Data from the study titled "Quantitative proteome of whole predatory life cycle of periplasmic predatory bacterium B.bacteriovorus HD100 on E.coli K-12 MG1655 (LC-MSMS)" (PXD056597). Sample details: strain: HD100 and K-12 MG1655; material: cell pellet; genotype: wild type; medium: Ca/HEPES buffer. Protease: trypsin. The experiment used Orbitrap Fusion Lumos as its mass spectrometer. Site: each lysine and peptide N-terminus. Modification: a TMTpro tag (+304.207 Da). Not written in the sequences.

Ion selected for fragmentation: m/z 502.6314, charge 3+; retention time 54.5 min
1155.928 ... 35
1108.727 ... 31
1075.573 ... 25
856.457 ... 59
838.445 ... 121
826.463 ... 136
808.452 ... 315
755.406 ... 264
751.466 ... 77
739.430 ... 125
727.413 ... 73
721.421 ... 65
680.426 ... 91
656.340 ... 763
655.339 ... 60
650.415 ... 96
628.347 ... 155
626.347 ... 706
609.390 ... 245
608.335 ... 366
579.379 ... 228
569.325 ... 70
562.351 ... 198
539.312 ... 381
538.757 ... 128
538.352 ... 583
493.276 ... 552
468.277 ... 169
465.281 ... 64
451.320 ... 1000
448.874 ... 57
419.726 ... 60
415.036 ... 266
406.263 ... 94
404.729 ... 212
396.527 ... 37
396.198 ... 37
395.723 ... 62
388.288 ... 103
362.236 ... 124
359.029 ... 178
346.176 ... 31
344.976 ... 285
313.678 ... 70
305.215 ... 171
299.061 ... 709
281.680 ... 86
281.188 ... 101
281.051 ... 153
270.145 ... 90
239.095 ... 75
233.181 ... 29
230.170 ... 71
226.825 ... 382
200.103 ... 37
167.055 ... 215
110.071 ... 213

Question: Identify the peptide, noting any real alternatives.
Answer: YASLSAASK, probability 99%

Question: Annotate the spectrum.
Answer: intact tag at 305.215, y1 at 451.320, b1 at 468.277, y2 at 538.352, b2 at 539.312, b3-H2O at 608.335, y3 at 609.390, b3 at 626.347, y4 at 680.426, b4-H2O at 721.421, b4 at 739.430, b5-H2O at 808.452, b5 at 826.463
Probably co-isolated: GMYVTAQK, 3+, precursor 502.63. Ions: b2 at 493.276, y2 at 579.379, y3 at 650.415, b3 at 656.340, y4 at 751.466, b4 at 755.406, b5 at 856.457